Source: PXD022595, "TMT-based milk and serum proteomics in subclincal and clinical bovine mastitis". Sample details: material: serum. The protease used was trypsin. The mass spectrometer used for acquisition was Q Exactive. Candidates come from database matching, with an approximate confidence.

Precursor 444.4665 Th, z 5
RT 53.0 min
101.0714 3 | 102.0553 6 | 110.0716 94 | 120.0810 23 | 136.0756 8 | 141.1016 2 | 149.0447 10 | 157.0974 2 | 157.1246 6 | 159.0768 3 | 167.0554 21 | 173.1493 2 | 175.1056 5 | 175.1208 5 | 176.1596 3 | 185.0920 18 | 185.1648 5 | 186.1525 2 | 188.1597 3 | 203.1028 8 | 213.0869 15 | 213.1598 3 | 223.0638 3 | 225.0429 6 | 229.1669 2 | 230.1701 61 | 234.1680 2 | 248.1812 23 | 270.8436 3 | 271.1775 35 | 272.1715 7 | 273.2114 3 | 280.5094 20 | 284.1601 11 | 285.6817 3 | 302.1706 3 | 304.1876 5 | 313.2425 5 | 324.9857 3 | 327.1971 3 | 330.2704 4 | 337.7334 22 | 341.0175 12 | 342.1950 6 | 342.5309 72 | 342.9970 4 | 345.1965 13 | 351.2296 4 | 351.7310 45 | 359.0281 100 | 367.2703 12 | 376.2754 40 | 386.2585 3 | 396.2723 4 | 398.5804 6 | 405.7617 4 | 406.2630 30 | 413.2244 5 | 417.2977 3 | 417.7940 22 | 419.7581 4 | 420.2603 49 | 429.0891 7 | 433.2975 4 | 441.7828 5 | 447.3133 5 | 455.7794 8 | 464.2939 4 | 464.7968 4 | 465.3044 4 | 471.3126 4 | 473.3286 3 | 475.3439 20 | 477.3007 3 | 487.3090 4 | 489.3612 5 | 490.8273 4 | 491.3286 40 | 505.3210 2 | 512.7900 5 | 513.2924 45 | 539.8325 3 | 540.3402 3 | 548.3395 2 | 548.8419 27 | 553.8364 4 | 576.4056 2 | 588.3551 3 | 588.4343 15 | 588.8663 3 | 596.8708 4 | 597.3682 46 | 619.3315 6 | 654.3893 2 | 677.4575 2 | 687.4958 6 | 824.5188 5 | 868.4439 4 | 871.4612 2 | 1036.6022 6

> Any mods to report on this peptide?
Yes, this peptide carries a TMT 6/10/11-plex tag on the N-terminus, a TMT 6/10/11-plex tag on K2, a TMT 6/10/11-plex tag on K10 and a TMT 6/10/11-plex tag on K11.

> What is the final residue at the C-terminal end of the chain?
K, that is, lysine.

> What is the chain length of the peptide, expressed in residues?
It has 11 residues.

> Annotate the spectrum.
376.2754 = y1; 367.2703 = y2^2; 417.7940 = y3^2; 491.3286 = y4^2; 548.8419 = y5^2; 597.3682 = y6^2; 398.5804 = y6^3; 345.1965 = b1; 351.7310 = b2^2; 420.2603 = b3^2; 280.5094 = b3^3; 455.7794 = b4^2; 304.1876 = b4^3; 513.2924 = b5^2; 342.5309 = b5^3; 619.3315 = b7^2; 413.2244 = b7^3; 539.8325 = y5-H2O^2; 185.0920 = internal-DP-CO; 213.0869 = internal-DP; 110.0716 = H immonium; 120.0810 = F immonium; 230.1701 = intact tag

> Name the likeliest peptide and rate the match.
- [+229.1629]-DK[+229.1629]HADPDFTK[+229.1629]K[+229.1629]	99%